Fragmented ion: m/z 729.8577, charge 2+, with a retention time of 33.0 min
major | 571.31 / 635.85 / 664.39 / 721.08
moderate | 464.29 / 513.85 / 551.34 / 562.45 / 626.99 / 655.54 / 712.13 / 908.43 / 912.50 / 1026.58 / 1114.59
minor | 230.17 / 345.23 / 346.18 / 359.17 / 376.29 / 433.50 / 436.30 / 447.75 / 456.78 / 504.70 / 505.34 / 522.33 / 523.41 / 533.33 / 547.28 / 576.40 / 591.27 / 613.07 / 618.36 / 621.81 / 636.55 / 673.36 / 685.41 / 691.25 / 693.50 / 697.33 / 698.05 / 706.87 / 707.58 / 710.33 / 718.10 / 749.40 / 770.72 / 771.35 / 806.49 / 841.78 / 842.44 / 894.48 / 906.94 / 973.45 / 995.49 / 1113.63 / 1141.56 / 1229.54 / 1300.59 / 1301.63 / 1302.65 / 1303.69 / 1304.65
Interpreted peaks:
547.28,y5
710.33,y6
908.43,y8
995.49,y9
464.29,b2
551.34,b3
749.40,b5
912.50,b6
1026.58,b7
513.85,b7²⁺
1141.56,b8
571.31,b8²⁺
635.85,b9²⁺
664.39,b10²⁺
1114.59,y10-H2O
533.33,b3-H2O
894.48,b6-H2O
562.45,b8-H2O²⁺
626.99,b9-H2O²⁺
436.30,a2
523.41,a3
1113.63,a8
721.08,prec-H2O²⁺
Proposed sequence: [TMT6plex]-PHSPTYNDEGL - almost certain
Calculated monoisotopic mass: 1457.6990 Da | Bond coverage: 8 of 10 | Protein match: Ubiquinol-cytochrome c reductase complex assembly factor 1 (UQCC1, Q9NVA1) | Measured neutral mass: 1457.701 Da | Residues whose order the peaks leave open: P1-H2, P4-T5

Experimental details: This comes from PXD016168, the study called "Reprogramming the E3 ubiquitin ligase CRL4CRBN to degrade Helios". In terms of species, the sample is from Homo sapiens. The protease used was trypsin. Instrument: Orbitrap Fusion Lumos, CID. Fragment m/z values are accurate only to about 0.5.